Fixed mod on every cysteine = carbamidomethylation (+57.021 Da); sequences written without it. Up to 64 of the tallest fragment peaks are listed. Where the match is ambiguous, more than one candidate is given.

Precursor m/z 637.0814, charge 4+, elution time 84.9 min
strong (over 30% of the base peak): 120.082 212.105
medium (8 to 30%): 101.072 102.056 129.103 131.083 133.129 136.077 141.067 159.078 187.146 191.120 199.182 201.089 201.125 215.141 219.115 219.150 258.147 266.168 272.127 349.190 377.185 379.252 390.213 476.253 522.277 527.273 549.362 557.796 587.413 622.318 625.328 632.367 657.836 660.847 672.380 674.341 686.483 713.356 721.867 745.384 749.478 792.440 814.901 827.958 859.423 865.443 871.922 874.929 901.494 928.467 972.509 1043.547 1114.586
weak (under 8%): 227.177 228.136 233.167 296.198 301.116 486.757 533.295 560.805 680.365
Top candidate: GTAFVTLLNGEQAEAAINAFHQSR (almost certain, 99%)
Modifications: none
Precursor mass error: +9.6 ppm
Matched intensity: 69%
Cleavages seen: 17 of 23
Measured neutral mass: 2544.296 Da
Peak assignments:
101.072 → Q immonium
102.056 → E immonium
120.082 → F immonium
131.083 → a2
141.067 → b2-H2O
159.078 → b2
187.146 → int(TL-CO)
191.120 → int(AF-CO)
199.182 → int(LL-CO)
201.089 → int(AE)
201.125 → int(VT)
212.105 → b3-H2O
215.141 → int(TL)
219.115 → int(AF)
227.177 → int(LL)
228.136 → int(LN)
272.127 → int(AEA)
301.116 → int(NGE)
349.190 → a4
377.185 → b4
390.213 → y3
476.253 → b5
486.757 → y8^2
522.277 → y9^2
527.273 → y4
557.796 → y10^2
622.318 → y11^2
657.836 → y12^2
672.380 → b7-H2O
674.341 → y5
713.356 → y13-NH3^2
721.867 → y13^2
745.384 → y6
814.901 → y15^2
859.423 → y7
871.922 → y16^2
928.467 → y17^2
972.509 → y8
1043.547 → y9
1114.586 → y10

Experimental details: The sample was taken from Homo sapiens. Sample conditions: extract: whole proteome; method: triplex SILAC (light/medium/heavy), basic reversed-phase fractionation, Q Exactive; silac mix: light lenalidomide 1 uM, medium lenalidomide 10 uM, heavy DMSO; fraction: 01. The protease here was trypsin. Fragmented using HCD.